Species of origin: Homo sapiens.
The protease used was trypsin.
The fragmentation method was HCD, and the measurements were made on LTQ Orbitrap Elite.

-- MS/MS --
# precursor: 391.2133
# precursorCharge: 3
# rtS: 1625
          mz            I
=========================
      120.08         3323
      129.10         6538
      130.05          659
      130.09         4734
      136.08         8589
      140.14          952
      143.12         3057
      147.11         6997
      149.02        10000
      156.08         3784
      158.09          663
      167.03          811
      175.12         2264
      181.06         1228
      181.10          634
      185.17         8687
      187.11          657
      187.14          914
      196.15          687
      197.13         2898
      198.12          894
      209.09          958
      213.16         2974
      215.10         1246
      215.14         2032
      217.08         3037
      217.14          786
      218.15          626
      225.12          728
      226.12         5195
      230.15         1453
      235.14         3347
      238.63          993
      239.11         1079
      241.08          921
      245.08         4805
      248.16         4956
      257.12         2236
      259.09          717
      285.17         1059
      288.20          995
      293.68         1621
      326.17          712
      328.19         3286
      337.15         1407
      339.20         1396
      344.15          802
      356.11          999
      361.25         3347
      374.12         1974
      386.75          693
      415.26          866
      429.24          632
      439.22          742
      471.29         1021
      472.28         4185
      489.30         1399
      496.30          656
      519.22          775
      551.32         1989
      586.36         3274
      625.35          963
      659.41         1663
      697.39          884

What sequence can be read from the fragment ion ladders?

Precursor neutral mass is 1170.618 Da (m/z 391.2133, charge state 3+).

Start at 19.018 (water plus a proton) and follow the y series from the C-terminus:
y1 147.11: +128.09 = K
y2 248.16: +101.05 = T
y3 361.25: +113.09 = L/I
y4 489.30: +128.05 = Q
y5 586.36: +97.06 = P
End of the y ladder to MH+: 585.27 = a gap, left open

b series from the N-terminal end, starting value H+ (1.007):
b2 213.16: +212.15 = a mass that would fit L/I + V
b3 328.19: +115.03 = D

Joining the ladders at b 328.19 and y 586.36: 258.08 = a mass that would fit E + E

Partial sequence: <gap 212.15>D<gap 258.08>PQLTK. L stands for leucine or isoleucine, which have the same mass.

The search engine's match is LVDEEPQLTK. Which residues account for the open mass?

The gap of 212.15 is LV, calculated 212.152.
The gap of 258.08 is EE, calculated 258.085.
Whole peptide: calculated 1170.613 Da, measured 1170.618.

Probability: 99%
Identified fragments:
y(1)-H2O	129.10
y(1)-NH3	130.09
y(1)	147.11
a(2)	185.17
b(2)	213.16
y(2)-H2O	230.15
y(2)	248.16
y(5)-NH3^2	285.17
y(5)^2	293.68
b(3)	328.19
internal PQL	339.20
internal VDE	344.15
internal DEE-H2O	356.11
y(3)	361.25
internal DEE	374.12
b(4)-H2O	439.22
y(4)-H2O	471.29
y(4)-NH3	472.28
y(4)	489.30
y(5)	586.36
y(6)-H2O	697.39